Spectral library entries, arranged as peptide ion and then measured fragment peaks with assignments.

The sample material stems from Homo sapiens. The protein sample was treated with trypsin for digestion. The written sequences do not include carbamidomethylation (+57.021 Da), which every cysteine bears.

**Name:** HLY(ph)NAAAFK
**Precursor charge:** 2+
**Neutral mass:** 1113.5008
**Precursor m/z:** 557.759
* (103.89, 21)
* (181.07, 21)
* (216.11, 19)
* (224.12, 19)
* (224.75, 23)
* (324.99, 19)
* (329.12, 61)
* (334.18, 21)
* (357.12, 98) [internal LY(ph)]
* (367.23, 201)
* (436.26, 82) [y4]
* (455.14, 122)
* (480.78, 42)
* (483.12, 130)
* (494.17, 134) [b3]
* (507.29, 84) [y5]
* (519.37, 51)
* (522.13, 23)
* (554.19, 129)
* (559.53, 47)
* (561.97, 28)
* (562.10, 46)
* (579.03, 21)
* (586.36, 45)
* (604.31, 144) [y6-NH3]
* (609.23, 51)
* (629.84, 20)
* (647.64, 21)
* (667.39, 141)
* (679.26, 572) [b5]
* (679.28, 53)
* (705.27, 84)
* (717.31, 78)
* (723.06, 23)
* (733.27, 149) [b6-NH3]
* (750.28, 84)
* (750.30, 1000) [b6]
* (779.04, 24)
* (783.33, 62)
* (793.33, 97)
* (793.35, 146)
* (794.47, 74)
* (803.32, 67) [b7-H2O]
* (804.32, 91) [b7-NH3]
* (820.40, 34)
* (821.33, 793) [b7]
* (821.38, 92)
* (846.42, 113)
* (860.02, 21)
* (864.37, 139) [y7]
* (897.37, 64)
* (968.39, 100)
* (968.41, 197) [b8]
* (977.44, 65) [y8]
* (977.50, 43)
* (986.41, 88)
* (1007.41, 21)
* (1018.83, 22)
* (1054.47, 21)
* (1149.19, 22)
* (1207.74, 26)
* (1220.93, 31)
* (1331.24, 25)
* (1455.25, 23)
Chance of being right: 99%

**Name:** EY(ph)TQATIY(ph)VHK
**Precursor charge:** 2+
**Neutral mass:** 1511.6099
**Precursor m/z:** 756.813
* (355.07, 91) [b2-H2O]
* (373.08, 102) [b2]
* (456.12, 119) [b3-H2O]
* (473.19, 97)
* (474.13, 86) [b3]
* (475.12, 86)
* (487.23, 104)
* (505.26, 81)
* (516.78, 106)
* (520.26, 100) [y8^2]
* (531.28, 91)
* (543.07, 83)
* (566.16, 90)
* (571.77, 99)
* (583.79, 82)
* (584.30, 101)
* (596.83, 100)
* (598.34, 82)
* (599.36, 98)
* (602.18, 119) [b4]
* (609.83, 90)
* (616.27, 82)
* (620.34, 83)
* (626.29, 88)
* (633.31, 114)
* (637.30, 90)
* (641.79, 268)
* (642.29, 764)
* (642.34, 99)
* (649.81, 264)
* (655.21, 87) [b5-H2O]
* (658.82, 336)
* (659.31, 496)
* (665.28, 86)
* (667.82, 276)
* (673.23, 191) [b5]
* (683.76, 86) [b10^2]
* (684.26, 121) [b10^2 isotope]
* (690.31, 111)
* (698.80, 118)
* (698.81, 97)
* (702.79, 82)
* (703.80, 107)
* (707.38, 100)
* (707.80, 1000)
* (707.83, 84) [p-H3PO4^2]
* (707.84, 128)
* (708.33, 110) [p-H3PO4^2 isotope]
* (718.33, 113)
* (728.39, 93)
* (728.79, 122)
* (739.36, 174) [y5]
* (739.79, 100)
* (739.81, 159)
* (747.35, 98)
* (747.81, 698) [p-H2O^2]
* (748.83, 87)
* (840.40, 225) [y6]
* (840.42, 134)
* (841.40, 83)
* (842.40, 115)
* (911.45, 209) [y7]
* (1141.53, 100)
* (1141.55, 85)
Chance of being right: 99%

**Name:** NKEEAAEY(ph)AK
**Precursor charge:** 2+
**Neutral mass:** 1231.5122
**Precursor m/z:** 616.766
* (354.18, 14)
* (372.19, 22) [b3]
* (372.20, 13)
* (444.12, 12) [internal AEY(ph)]
* (461.18, 20) [y3]
* (462.19, 11)
* (468.21, 10)
* (501.24, 15) [b4]
* (515.16, 22) [internal AAEY(ph)]
* (550.22, 15)
* (564.72, 15)
* (591.22, 12)
* (600.25, 11)
* (607.76, 20) [p-H2O^2]
* (643.21, 11)
* (643.30, 11) [b6]
* (661.26, 80) [y5]
* (732.30, 103) [y6]
* (772.35, 22) [b7]
* (843.33, 34) [y7-H2O]
* (861.34, 131) [y7]
* (972.38, 63) [y8-H2O]
* (990.38, 185) [y8]
* (990.43, 13)
* (1086.42, 18) [b9]
* (1109.46, 17)
* (1118.48, 97) [y9]
* (1128.47, 107)
* (1179.45, 52)
* (1197.47, 81)
* (1215.50, 187)
* (1232.53, 1000) [p]
* (1232.58, 34)
Chance of being right: 99%

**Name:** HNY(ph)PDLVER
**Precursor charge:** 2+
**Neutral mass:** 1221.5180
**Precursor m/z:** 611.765
* (144.15, 51)
* (182.81, 51)
* (305.16, 241)
* (321.15, 99)
* (324.11, 269)
* (330.08, 245)
* (349.15, 336)
* (385.15, 275)
* (410.59, 271)
* (429.16, 411)
* (457.12, 314)
* (478.08, 178)
* (496.14, 79)
* (516.19, 132) [b8-NH3^2]
* (516.31, 152) [y4]
* (517.32, 419)
* (554.26, 411)
* (563.28, 445)
* (563.77, 411)
* (566.15, 296)
* (575.33, 126)
* (579.75, 391)
* (604.26, 67)
* (614.82, 117)
* (615.85, 77)
* (618.29, 269)
* (622.26, 156)
* (624.32, 247)
* (631.34, 330) [y5]
* (633.35, 164)
* (646.33, 285)
* (676.03, 470)
* (689.34, 642)
* (690.33, 144)
* (707.21, 314)
* (707.22, 283) [b5]
* (711.38, 312) [y6-NH3]
* (713.36, 334)
* (728.39, 281) [y6]
* (728.41, 196)
* (728.45, 296)
* (729.39, 413)
* (730.37, 235)
* (760.38, 237)
* (761.29, 186)
* (780.35, 202)
* (820.31, 328) [b6]
* (833.10, 97)
* (868.36, 251)
* (888.42, 237)
* (971.42, 348) [y7]
* (971.43, 433)
* (981.51, 223)
* (1016.49, 162)
* (1048.40, 275) [b8]
* (1060.04, 79)
* (1085.46, 1000) [y8]
* (1085.49, 75)
* (1085.56, 207)
* (1086.50, 148)
* (1087.44, 65)
* (1088.55, 55)
* (1096.43, 156)
* (1097.43, 176)
Chance of being right: 99%

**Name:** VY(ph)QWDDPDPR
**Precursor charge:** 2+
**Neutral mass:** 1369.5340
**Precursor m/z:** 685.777
* (272.17, 742) [y2]
* (272.18, 92)
* (315.14, 88)
* (341.22, 90)
* (343.10, 263)
* (343.11, 287) [b2]
* (343.12, 92)
* (402.13, 98)
* (443.17, 118) [a3]
* (453.74, 98)
* (467.62, 91)
* (471.16, 896) [b3]
* (471.20, 96)
* (472.10, 136)
* (472.19, 103)
* (484.25, 820) [y4]
* (499.14, 92)
* (506.71, 107)
* (514.72, 133) [y8^2]
* (519.30, 111)
* (539.77, 114)
* (540.18, 100)
* (541.20, 141)
* (543.27, 107)
* (544.22, 92)
* (545.21, 105)
* (554.32, 115)
* (564.76, 103)
* (571.24, 118)
* (599.28, 314) [y5]
* (628.28, 146)
* (629.23, 145)
* (630.25, 102)
* (636.26, 118)
* (636.27, 106)
* (636.69, 98)
* (637.35, 115)
* (657.24, 241) [b4]
* (657.30, 102)
* (677.26, 258) [p-NH3^2]
* (677.27, 110)
* (693.33, 99)
* (714.31, 711) [y6]
* (715.30, 102)
* (715.33, 126)
* (744.27, 115)
* (757.28, 224)
* (758.27, 95)
* (758.29, 228)
* (772.27, 390) [b5]
* (869.29, 98) [b6-H2O]
* (887.29, 357) [b6]
* (888.31, 139)
* (900.38, 1000) [y7]
* (906.47, 228)
* (962.33, 96)
* (1011.42, 110) [y8-NH3]
* (1028.45, 842) [y8]
* (1030.46, 130)
* (1048.54, 97)
* (1083.37, 106)
* (1099.39, 206) [b8]
* (1271.46, 103)
* (1271.48, 108) [y9]
Chance of being right: 99%